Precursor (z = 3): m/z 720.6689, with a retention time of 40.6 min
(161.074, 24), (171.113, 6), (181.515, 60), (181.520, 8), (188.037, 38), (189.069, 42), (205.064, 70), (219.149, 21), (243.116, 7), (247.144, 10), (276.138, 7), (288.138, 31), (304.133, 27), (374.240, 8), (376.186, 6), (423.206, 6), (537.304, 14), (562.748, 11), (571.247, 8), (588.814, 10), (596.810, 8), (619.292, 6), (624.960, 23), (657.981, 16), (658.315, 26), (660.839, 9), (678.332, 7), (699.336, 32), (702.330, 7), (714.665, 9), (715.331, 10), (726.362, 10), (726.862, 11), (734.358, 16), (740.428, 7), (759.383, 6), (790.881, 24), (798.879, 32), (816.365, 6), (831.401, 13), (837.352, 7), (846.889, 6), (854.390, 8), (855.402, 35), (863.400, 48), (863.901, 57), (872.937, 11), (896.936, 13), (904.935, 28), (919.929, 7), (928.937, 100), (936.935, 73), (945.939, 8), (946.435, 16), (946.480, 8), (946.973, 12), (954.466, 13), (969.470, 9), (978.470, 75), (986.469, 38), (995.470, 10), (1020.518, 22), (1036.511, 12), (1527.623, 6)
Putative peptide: GM[+15.9949]VFEEMQRPGTPM[+15.9949]YNIK
P(correct): 75%
Competing matches: GMVFEEM[+15.9949]QRPGTPM[+15.9949]YNIK - 25%
Protein: Elongation factor Tu, chloroplastic (CHLRE_12g516200v5, A8JHX9); Location: 755-772; Species: Chlamydomonas reinhardtii; Measured neutral mass: 2158.985 Da
Explained peaks (top candidate): 205.064 is b2, 276.138 is a3, 304.133 is b3, 374.240 is y3, 376.186 is internal-VFE, 537.304 is y4, 562.748 is b9++, 596.810 is y10++, 660.839 is y11++, 699.336 is precursor-CH4SO+++, 714.665 is precursor-H2O+++, 726.362 is y12++, 726.862 is y12++ isotope, 790.881 is y13++, 846.889 is y14-NH3++, 855.402 is y14++, 896.936 is y15-CH4SO++, 919.929 is y15-H2O++, 928.937 is y15++, 969.470 is y16-H2O++, 978.470 is y16++, 1036.511 is y9

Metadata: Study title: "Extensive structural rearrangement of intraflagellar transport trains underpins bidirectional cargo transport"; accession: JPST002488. Sample from Chlamydomonas reinhardtii. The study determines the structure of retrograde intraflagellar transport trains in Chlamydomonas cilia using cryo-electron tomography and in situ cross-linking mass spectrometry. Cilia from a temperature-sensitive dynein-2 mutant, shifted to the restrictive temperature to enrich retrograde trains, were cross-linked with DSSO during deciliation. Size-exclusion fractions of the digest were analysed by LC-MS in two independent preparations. Sample conditions: strain: CC-4422 (dhc1b-3, mt+); genotype: dhc1b-3 temperature-sensitive dynein-2 heavy chain mutant; material: cilia; treatment: 34 °C for 10 hours, in situ DSSO cross-linking; medium: Tris-acetate-phosphate (TAP); extract: DSSO cross-linked peptides, size exclusion chromatography fraction; fraction: SEC C4. Digestion was done with trypsin. Instrument used: Orbitrap Eclipse.